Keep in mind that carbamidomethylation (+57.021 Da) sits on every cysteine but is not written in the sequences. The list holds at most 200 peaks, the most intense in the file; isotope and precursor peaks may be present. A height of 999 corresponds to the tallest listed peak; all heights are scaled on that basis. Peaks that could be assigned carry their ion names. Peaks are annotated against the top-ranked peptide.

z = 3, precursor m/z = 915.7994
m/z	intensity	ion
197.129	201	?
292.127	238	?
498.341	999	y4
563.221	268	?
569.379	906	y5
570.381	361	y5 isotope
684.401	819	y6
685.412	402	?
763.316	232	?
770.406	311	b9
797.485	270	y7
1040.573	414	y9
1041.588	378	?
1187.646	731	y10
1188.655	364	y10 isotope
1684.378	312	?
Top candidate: AGIGSEIAAQVMESDVFDQLDAPLLR (90%)
Elemental formula: C119H193N31O41S
Calculated monoisotopic mass: 2744.3691 Da
Share of listed intensity explained: 72%
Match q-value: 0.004
Specificity: one end was not made by the enzyme

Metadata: The peptides come from proteins digested with trypsin. Fragmentation: HCD.